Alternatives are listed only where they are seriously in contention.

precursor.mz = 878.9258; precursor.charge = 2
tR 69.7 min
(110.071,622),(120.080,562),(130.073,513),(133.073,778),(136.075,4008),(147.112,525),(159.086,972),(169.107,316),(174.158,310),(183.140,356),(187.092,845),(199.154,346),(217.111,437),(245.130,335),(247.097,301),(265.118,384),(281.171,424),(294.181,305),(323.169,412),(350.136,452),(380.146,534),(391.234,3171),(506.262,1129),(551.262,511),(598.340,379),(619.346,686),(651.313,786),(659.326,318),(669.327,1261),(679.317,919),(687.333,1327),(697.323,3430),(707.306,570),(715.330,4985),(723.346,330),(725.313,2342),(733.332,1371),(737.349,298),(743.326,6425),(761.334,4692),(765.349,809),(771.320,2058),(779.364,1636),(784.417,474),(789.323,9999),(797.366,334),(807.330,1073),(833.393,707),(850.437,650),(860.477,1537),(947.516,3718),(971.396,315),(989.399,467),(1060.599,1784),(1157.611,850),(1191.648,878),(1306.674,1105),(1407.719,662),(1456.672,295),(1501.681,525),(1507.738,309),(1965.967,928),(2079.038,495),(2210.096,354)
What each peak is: 147.11: y1; 294.18: y2; 391.23: y3; 506.26: y4; 619.35: y5; 860.48: y8; 947.52: y9; 1060.60: y10; 1191.65: y11; 1306.67: y12; 1407.72: y13; 350.14: b3; 380.15: int(YTD); 120.08: imm F; 136.08: imm Y
Best candidate: GEYTDMLSAGIIDPFK
Chance of being right: 99%
PTMs: none; Chemical formula: C79H121N17O26S; Calculated mass: 1755.8389 Da; Precursor mass error: -1.1 ppm; Intensity explained: 26%; Backbone bonds with an ion: 11 of 15

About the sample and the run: enzyme=trypsin.